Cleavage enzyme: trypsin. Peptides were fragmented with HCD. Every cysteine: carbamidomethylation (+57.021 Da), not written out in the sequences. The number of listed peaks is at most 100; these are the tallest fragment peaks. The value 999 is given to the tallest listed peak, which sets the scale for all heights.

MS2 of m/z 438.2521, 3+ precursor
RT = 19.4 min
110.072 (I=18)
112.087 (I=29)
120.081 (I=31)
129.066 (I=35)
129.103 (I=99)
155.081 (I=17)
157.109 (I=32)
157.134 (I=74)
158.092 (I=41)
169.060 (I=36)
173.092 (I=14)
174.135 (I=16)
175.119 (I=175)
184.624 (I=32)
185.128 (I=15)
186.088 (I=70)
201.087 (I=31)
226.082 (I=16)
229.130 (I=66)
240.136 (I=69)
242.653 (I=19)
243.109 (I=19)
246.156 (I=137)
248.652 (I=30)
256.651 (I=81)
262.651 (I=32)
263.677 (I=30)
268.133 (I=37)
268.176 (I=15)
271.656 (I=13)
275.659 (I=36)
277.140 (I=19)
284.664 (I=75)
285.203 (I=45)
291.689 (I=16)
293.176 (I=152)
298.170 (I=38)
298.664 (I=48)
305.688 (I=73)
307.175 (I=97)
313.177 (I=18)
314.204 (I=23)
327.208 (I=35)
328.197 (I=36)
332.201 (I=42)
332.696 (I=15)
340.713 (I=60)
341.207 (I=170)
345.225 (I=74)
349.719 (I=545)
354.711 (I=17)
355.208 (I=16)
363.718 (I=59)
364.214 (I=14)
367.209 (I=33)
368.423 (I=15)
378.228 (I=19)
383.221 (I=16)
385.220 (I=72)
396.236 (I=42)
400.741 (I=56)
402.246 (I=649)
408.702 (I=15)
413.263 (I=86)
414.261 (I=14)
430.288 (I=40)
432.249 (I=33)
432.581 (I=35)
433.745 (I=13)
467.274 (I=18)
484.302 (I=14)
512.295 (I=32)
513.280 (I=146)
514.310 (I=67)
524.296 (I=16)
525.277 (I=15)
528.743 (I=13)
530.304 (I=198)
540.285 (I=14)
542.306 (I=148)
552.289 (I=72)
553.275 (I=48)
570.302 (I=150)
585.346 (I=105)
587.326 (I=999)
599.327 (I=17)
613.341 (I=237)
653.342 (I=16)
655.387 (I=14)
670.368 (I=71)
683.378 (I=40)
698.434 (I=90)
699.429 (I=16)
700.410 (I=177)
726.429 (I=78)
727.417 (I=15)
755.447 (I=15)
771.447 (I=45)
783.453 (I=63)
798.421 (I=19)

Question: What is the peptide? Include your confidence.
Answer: RKQEALGQGVAR [0.99]

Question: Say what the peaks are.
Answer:
112.087 imm R-NH3
157.109 y1-H2O
157.134 int. AL-CO
158.092 y1-NH3
173.092 int. EA-CO
175.119 y1
185.128 int. AL
186.088 int. GQ
201.087 int. EA
229.130 y2-NH3
243.109 int. GQG
246.156 y2
262.651 b4-H2O^2
268.176 b2-NH3
271.656 b4^2
285.203 b2
298.170 b5-H2O^2
298.664 b5-NH3^2
307.175 b5^2
328.197 y3-NH3
345.225 y3
354.711 b6-H2O^2
355.208 b6-NH3^2
363.718 b6^2
383.221 b7-H2O^2
385.220 y4-NH3
396.236 b3-NH3
402.246 y4
413.263 b3
432.249 parent-H2O^3
432.581 parent-NH3^3
513.280 y5-NH3
514.310 a4
524.296 b4-H2O
525.277 b4-NH3
530.304 y5
542.306 b4
570.302 y6-NH3
585.346 a5
587.326 y6
613.341 b5
683.378 y7-NH3
698.434 a6
700.410 y7
726.429 b6
771.447 y8
783.453 b7

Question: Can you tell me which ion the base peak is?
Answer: That peak, m/z 587.326, is y6: the last 6 residues (GQGVAR), charge 1+.

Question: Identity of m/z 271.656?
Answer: The signal at m/z 271.656 corresponds to b4^2, namely the first 4 residues (RKQE), charge 2+.

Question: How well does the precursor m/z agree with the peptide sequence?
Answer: A theoretical m/z of 438.2530 puts the error at -2.0 ppm.

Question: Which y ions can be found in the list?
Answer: y1, y2, y3, y4, y5, y6, y7 and y8.